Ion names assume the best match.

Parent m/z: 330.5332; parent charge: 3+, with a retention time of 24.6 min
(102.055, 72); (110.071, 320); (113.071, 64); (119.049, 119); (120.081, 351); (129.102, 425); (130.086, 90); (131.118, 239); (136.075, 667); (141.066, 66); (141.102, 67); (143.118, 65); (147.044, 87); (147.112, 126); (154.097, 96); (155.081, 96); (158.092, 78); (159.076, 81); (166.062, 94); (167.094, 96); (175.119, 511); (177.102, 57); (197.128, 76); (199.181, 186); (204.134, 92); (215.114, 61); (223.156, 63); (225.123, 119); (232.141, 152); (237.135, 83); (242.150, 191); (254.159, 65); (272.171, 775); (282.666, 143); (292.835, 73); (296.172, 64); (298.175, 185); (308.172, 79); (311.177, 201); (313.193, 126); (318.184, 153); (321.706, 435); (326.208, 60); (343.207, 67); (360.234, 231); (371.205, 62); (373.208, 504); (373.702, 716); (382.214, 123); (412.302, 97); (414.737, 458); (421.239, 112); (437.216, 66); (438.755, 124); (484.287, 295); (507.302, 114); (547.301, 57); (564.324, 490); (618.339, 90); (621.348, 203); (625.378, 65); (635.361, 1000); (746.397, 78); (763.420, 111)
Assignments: y_1+ at 175.12, y_2+ at 360.23, y_3+ at 507.30, y_4+ at 564.32, y_4++ at 282.67, y_5+ at 635.36, y_5++ at 318.18, y_6+ at 763.42, y_6++ at 382.21, y_7++ at 438.76, y_1-NH3+ at 158.09, y_2-NH3+ at 343.21, y_4-NH3+ at 547.30, y_5-NH3+ at 618.34, y_6-NH3+ at 746.40, y_6-NH3++ at 373.70, a_2+ at 199.18, imm F at 120.08
Leading candidate: ILQAGFK(cam)R
Confidence: more likely than not
Lower-ranked matches: -
Measured neutral mass: 988.578 Da

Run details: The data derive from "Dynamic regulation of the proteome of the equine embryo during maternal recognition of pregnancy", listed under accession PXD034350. The sample was obtained from Equus caballus. Conditions of this sample: material: embryo (conceptus). Cleavage enzyme: trypsin. Data were collected with HCD fragmentation on Q Exactive HF.